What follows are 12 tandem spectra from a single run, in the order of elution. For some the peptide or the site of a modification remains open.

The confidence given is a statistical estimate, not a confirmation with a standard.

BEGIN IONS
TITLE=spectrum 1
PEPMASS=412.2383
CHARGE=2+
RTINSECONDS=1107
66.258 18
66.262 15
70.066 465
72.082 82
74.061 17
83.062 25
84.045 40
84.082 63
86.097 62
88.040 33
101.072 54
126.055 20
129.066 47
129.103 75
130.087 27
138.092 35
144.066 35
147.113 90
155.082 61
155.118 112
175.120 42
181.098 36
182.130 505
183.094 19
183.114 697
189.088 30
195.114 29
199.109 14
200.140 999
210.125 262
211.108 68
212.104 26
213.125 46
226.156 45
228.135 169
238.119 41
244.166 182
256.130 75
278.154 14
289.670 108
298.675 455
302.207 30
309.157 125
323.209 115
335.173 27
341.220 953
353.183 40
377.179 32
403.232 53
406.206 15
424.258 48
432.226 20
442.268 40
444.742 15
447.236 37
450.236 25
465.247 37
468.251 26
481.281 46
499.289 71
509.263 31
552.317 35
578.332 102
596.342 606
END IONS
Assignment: (+26.02)-GPGAGTLPK (60%)
Measured neutral mass: 822.462 Da
Marked peaks: Imm-P 70.066; a3 210.125; y2 244.166; b4 309.157; y1 147.113; y1-H2O 129.103; Imm-K-NH3 84.082; Imm-L/I 86.097; p-H2O^2+ 403.232; y2-H2O 226.156; b3 238.119; b1 84.045; b2 181.098; y1-NH3 130.087; Imm-T 74.061

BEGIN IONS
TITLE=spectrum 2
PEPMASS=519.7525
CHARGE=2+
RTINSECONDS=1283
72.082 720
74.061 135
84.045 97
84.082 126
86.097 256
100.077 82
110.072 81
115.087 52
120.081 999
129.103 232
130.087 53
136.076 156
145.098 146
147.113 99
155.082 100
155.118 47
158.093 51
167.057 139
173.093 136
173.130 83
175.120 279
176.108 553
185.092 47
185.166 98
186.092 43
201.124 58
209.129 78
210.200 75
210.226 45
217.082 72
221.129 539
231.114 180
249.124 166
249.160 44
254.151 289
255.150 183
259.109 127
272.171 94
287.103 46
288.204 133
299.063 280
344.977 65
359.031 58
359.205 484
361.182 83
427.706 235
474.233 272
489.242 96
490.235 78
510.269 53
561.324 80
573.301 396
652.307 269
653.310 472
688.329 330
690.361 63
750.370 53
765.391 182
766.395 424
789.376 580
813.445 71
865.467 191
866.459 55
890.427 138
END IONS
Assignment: FTTDVDSPR at M+1 (99%)
Theoretical neutral mass: 1036.4825 Da; Intensity explained: 46%; Measured neutral mass: 1037.490 Da (M+1 peak)
Marked peaks: Imm-F 120.081; Imm-V 72.082; y7 789.376; a2 221.129; y3 359.205; y5 573.301; y6 688.329; y1 175.120; y4 474.233; b2-H2O 231.114; b2 249.124; y8 890.427; Imm-T 74.061; y2 272.171; internal TD 217.082; y1-NH3 158.093; internal SP 185.092

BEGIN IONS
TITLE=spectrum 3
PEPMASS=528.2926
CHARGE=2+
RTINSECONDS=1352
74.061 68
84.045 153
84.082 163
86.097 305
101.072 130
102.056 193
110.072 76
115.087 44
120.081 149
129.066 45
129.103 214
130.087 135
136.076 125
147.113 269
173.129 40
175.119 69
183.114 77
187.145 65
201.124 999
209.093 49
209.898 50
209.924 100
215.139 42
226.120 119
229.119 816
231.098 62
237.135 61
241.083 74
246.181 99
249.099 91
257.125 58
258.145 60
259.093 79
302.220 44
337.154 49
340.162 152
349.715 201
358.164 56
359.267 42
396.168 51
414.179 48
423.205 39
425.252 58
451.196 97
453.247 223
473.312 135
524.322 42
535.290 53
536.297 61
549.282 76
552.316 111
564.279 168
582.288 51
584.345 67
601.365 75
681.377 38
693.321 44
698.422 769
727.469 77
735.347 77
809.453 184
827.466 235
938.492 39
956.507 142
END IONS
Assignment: VEEPQNLVK (99%)
Theoretical neutral mass: 1054.5659 Da; Intensity explained: 73%; Measured neutral mass: 1054.571 Da
Marked peaks: a2 201.124; b2 229.119; y6 698.422; Imm-L/I 86.097; y1 147.113; y7 827.466; internal PQNL 453.247; y1-H2O 129.103; y6^2+ 349.715; Imm-E 102.056; y7-H2O 809.453; Imm-K-NH3 84.082; Imm-E-H2O 84.045; internal PQN 340.162; y8 956.507; y1-NH3 130.087; y4 473.312; Imm-Q 101.072; internal PQ 226.120; internal PQNLV 552.316; y2 246.181; internal EE 259.093; y5 601.365; internal EE-H2O 241.083; y5-NH3 584.345; internal EE-CO 231.098; b3 358.164; y3 359.267; y8-H2O 938.492

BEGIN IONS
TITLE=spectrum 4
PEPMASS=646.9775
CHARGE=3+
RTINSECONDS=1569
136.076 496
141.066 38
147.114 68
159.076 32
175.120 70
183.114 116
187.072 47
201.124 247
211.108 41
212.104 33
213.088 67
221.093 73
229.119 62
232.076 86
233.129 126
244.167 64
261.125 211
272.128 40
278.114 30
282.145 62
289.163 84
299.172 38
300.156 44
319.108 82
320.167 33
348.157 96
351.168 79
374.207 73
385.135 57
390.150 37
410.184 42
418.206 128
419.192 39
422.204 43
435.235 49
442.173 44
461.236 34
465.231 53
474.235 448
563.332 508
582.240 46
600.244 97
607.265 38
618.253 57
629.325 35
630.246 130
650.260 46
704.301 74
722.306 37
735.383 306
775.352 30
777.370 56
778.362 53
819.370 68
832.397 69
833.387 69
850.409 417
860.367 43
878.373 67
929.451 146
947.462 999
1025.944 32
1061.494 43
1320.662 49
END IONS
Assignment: EVAC(+57.02)ASPYIPN(+0.98)GDYRPK at M+1 (90%)
Theoretical neutral mass: 1936.8989 Da; Intensity explained: 77%; Measured neutral mass: 1937.911 Da (M+1 peak)
Marked peaks: y8 947.462; y4 563.332; Imm-Y 136.076; y8^2+ 474.235; y7 850.409; y6 735.383; a2 201.124; internal PY 261.125; y8-H2O 929.451; internal PY-CO 233.129; b6-H2O 600.244; internal SPY 348.157; internal AC(+57.02) 232.076; internal C(+57.02)AS 319.108; internal PN(+0.98)GDYR 704.301; internal PYI 374.207; y7-H2O 832.397; y7-NH3 833.387; y1 147.114; b8 878.373; internal PN(+0.98) 213.088; y2 244.167; b2 229.119; b3-H2O 282.145; b6 618.253; internal PN(+0.98)GD 385.135; y8-H2O^2+ 465.231; y11 1320.662; b4-H2O 442.173; b3 300.156; b8-H2O 860.367; b2-H2O 211.108; internal ASPY 419.192; internal AS-H2O 141.066; internal AS 159.076

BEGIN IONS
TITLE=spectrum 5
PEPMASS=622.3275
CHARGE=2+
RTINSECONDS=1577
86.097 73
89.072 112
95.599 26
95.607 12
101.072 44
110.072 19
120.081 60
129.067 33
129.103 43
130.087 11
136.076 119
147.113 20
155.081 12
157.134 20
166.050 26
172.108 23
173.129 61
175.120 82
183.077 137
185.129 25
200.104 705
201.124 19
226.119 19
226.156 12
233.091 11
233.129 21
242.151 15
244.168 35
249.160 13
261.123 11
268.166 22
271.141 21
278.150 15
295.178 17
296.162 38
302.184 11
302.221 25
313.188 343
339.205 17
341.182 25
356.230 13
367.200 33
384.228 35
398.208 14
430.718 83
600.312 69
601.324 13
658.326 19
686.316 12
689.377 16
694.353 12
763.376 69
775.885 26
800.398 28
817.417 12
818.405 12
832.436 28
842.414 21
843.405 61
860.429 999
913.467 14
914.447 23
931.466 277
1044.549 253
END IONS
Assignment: AQLAPYSD(-18.01)QLR (45%); or AQLAPYS(-18.01)DQLR (40%)
Protein match: Apolipoprotein A-I (APOA1, A0A452S0P0); Position in protein: 184-194; Measured neutral mass: 1242.640 Da
Marked peaks under the best match: y7 860.429; b2 200.104; b3 313.188; y8 931.466; y9 1044.549; b2-NH3 183.077; Imm-Y 136.076; y7^2+ 430.718; y1 175.120; Imm-L/I 86.097; y6 763.376; y5 600.312; y7-NH3 843.405; Imm-Q 101.072; b3-NH3 296.162; b4 384.228; b4-NH3 367.200; internal LA 185.129; y8-NH3 914.447; a2 172.108; y7-H2O 842.414; internal PY-CO 233.129; internal LA-CO 157.134; b3-H2O 295.178; internal QL 242.151; a4 356.230; internal PYSD(-18.01)QL 686.316; internal PY 261.123

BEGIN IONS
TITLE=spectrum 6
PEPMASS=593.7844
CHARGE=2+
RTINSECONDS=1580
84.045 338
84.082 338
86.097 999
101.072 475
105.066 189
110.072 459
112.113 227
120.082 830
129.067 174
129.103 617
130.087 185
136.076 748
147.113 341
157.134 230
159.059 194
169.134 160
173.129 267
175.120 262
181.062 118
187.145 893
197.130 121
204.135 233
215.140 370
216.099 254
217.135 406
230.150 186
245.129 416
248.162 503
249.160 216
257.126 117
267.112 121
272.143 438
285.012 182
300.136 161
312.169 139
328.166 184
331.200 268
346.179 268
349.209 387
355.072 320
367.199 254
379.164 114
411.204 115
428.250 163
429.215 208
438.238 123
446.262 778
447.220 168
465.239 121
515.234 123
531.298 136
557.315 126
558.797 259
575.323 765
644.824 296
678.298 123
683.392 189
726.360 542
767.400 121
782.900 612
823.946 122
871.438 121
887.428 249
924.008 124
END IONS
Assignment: (+26.02)-IC(+57.02)SQYAAYGK (75%)
Measured neutral mass: 1185.554 Da
Marked peaks: Imm-L/I 86.097; Imm-Y 136.076; y1-H2O 129.103; Imm-Q 101.072; a2 272.143; y1 147.113; Imm-Q-NH3 84.045; Imm-K-NH3 84.082; y3 367.199; y8 887.428; y2 204.135; a1 112.113; y1-NH3 130.087; b2 300.136; b4 515.234; b5 678.298; y4 438.238; internal SQY 379.164

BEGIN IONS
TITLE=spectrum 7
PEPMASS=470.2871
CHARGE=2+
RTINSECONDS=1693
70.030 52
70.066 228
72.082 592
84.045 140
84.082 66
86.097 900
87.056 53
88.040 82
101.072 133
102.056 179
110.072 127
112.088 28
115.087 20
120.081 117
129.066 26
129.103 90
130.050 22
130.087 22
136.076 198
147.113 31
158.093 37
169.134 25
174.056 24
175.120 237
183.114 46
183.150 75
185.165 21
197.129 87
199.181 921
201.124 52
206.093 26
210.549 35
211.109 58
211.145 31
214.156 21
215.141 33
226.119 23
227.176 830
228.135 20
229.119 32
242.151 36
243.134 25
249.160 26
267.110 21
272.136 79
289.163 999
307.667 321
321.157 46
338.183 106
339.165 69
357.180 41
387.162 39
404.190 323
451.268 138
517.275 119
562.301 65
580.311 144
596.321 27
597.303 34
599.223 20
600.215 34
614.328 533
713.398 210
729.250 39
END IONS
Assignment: IIVPLN(+0.98)NR (99%)
Theoretical neutral mass: 938.5549 Da; Intensity explained: 73%; Protein match: Joining chain of multimeric IgA and IgM (JCHAIN, A0A452QYQ7); Position in protein: 75-82; Measured neutral mass: 938.560 Da
Marked peaks: y2 289.163; a2 199.181; Imm-L/I 86.097; b2 227.176; Imm-V 72.082; y5 614.328; y3 404.190; y5^2+ 307.667; y1 175.120; Imm-P 70.066; y6 713.398; y4 517.275; internal VP 197.129; y2-NH3 272.136; internal PL-CO 183.150; Imm-N 87.056; internal LN(+0.98)-CO 201.124; y3-NH3 387.162; y1-NH3 158.093; y5-NH3 597.303; internal LN(+0.98) 229.119; internal PL 211.145; Imm-R-NH3 112.088; internal VP-CO 169.134

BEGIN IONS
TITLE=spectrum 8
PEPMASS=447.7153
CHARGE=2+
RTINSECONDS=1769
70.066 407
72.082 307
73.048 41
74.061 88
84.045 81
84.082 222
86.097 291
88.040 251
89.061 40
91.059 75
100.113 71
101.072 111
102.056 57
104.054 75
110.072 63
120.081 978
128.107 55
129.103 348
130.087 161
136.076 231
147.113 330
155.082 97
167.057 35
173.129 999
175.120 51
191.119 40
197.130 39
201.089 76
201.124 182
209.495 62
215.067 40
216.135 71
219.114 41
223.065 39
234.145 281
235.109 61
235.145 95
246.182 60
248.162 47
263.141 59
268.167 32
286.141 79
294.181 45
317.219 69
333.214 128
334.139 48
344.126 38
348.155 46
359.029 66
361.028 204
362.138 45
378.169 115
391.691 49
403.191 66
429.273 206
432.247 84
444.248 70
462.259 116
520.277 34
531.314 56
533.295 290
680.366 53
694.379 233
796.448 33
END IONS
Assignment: (+27.99)-ADFAEVSK (85%)
Theoretical neutral mass: 893.4131 Da; Intensity explained: 45%; Measured neutral mass: 893.416 Da
Marked peaks: Imm-F 120.081; y1-H2O 129.103; y1 147.113; Imm-V 72.082; y5 533.295; y2 234.145; Imm-D 88.040; Imm-K-NH3 84.082; y1-NH3 130.087; y3 333.214; y4 462.259; Imm-E-H2O 84.045; y2-H2O 216.135; y4-H2O 444.248; Imm-E 102.056; y6 680.366; a3 334.139; internal FAE 348.155; b3 362.138; b2 215.067; b3-H2O 344.126

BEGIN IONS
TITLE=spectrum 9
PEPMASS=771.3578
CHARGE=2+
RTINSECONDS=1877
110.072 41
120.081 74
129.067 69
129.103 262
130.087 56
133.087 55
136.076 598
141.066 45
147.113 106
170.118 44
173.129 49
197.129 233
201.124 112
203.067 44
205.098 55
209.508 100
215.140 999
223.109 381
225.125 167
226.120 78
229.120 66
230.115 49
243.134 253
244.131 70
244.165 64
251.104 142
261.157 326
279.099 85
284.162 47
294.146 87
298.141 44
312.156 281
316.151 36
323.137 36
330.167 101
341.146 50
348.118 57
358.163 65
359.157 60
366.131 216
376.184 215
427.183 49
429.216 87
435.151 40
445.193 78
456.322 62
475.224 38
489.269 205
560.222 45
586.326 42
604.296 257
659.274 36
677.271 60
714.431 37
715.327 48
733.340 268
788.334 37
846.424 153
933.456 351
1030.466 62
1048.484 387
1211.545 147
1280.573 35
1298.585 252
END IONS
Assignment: ELSYDSLEDLDNK at M+1 (99%)
Theoretical neutral mass: 1539.6940 Da; Intensity explained: 81%; Measured neutral mass: 1540.701 Da (M+1 peak)
Marked peaks: a2 215.140; Imm-Y 136.076; y9 1048.484; internal SY-CO 223.109; y8 933.456; y2 261.157; b3-H2O 312.156; y6 733.340; y1-H2O 129.103; y5 604.296; b2 243.134; y11 1298.585; internal SYD 366.131; y3 376.184; y4 489.269; b2-H2O 225.125; y7 846.424; y10 1211.545; internal SY 251.104; internal LS 201.124; y1 147.113; b3 330.167; internal YD 279.099; internal DSLE 445.193; y2-NH3 244.131; internal DL 229.120; internal LED 358.163; y9-H2O 1030.466; y3-NH3 359.157; internal SYD-H2O 348.118; y1-NH3 130.087; internal LS-CO 173.129; y6-H2O 715.327; internal DSL-H2O 298.141; internal DS 203.067; b4-H2O 475.224; internal DSL 316.151

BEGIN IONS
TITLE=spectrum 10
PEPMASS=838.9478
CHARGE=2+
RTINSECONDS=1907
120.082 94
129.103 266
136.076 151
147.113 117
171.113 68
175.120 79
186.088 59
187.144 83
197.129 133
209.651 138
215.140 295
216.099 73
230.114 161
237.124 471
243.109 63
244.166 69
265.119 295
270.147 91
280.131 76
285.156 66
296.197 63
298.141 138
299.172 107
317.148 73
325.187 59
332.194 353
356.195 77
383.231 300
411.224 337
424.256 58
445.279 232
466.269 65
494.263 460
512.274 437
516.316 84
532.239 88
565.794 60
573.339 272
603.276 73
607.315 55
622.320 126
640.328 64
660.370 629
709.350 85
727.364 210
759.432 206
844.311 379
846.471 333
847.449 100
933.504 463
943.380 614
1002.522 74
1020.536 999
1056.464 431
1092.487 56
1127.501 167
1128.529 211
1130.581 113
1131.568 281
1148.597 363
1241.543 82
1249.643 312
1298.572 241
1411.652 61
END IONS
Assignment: QSVLTQSSSVSGALGQK (75%)
Measured neutral mass: 1675.881 Da
Marked peaks: y11 1020.536; y7 660.370; y10 933.504; b5-NH3 512.274; y12 1148.597; y3 332.194; b4-NH3 411.224; y9 846.471; y13 1249.643; internal LT 215.140; y12-NH3 1131.568; y6 573.339; y1-H2O 129.103; y4 445.279; b7-NH3 727.364; y8 759.432; internal TQ 230.114; b3-NH3 298.141; internal LT-H2O 197.129; y1 147.113; y12-H2O 1130.581; internal LGQ 299.172; y5 516.316; internal LT-CO 187.144; y11-H2O 1002.522; b2 216.099; internal TQS 317.148; internal LG 171.113; b6-NH3 640.328; y12-H2O^2+ 565.794; internal GQ 186.088

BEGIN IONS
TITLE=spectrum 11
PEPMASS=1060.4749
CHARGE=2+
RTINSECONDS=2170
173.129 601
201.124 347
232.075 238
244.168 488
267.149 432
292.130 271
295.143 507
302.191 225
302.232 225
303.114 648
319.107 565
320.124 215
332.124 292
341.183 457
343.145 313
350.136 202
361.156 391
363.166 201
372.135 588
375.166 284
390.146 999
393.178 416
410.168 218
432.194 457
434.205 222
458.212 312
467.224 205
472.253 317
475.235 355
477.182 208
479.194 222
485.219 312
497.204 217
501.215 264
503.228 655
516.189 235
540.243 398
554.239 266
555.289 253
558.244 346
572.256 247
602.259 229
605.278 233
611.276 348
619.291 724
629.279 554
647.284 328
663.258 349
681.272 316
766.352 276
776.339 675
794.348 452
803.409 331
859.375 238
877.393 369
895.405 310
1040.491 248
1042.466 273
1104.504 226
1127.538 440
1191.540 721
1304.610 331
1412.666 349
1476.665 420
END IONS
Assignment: FFDSFGDLSS(+27.99)ADAIM(+15.99)NNPK (85%)
Theoretical neutral mass: 2118.9204 Da; Intensity explained: 34%; Measured neutral mass: 2118.935 Da
Marked peaks: y5 619.291; y11 1191.540; b2 295.143; y2 244.168; y3-NH3 341.183; y11-CH4SO 1127.538; a2 267.149; y14 1476.665; y14-CH4SO 1412.666; y7 803.409; y12 1304.610; y4 472.253; internal FDS-H2O 332.124; internal SFG 292.130; y5-CH4SO 555.289; y5-NH3 602.259; y10 1104.504; b4-H2O 479.194; b3 410.168; b4 497.204; internal FGD 320.124; internal FDS 350.136

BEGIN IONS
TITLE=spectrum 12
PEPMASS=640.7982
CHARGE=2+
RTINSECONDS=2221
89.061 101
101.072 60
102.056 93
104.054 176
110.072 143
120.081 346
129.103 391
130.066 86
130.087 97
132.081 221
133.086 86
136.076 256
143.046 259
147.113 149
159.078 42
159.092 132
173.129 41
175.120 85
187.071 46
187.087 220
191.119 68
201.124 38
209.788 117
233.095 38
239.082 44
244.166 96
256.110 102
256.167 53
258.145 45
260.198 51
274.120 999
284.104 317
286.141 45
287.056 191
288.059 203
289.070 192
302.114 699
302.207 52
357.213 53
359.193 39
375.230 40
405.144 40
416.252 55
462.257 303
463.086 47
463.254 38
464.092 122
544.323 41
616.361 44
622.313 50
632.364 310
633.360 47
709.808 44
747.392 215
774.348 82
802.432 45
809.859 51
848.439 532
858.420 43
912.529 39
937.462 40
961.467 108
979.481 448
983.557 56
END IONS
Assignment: DWMTDGISS(+27.99)LK (85%)
Theoretical neutral mass: 1279.5755 Da; Intensity explained: 57%; Protein match: Apolipoprotein C-III (APOC3, A0A452S109); Position in protein: 61-71; Measured neutral mass: 1279.582 Da
Marked peaks: a2 274.120; b2 302.114; y8 848.439; y9 979.481; y1-H2O 129.103; b2-H2O 284.104; y6 632.364; y4 462.257; y7 747.392; Imm-M 104.054; y1 147.113; Imm-W 159.092; y9-H2O 961.467; y1-NH3 130.087; y3-H2O 357.213; y2 260.198; internal DGI 286.141; internal GIS 258.145; internal IS-CO 173.129; y3 375.230; internal MTDG 405.144; internal MT 233.095; internal IS 201.124

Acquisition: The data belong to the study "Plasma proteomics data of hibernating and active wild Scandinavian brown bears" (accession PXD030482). The specimen is from Ursus arctos arctos. Experimental condition: material: blood plasma (EDTA); extract: 50K MWCO filter permeate. The sample was digested using trypsin. MS/MS on Q Exactive HF, fragmentation by HCD.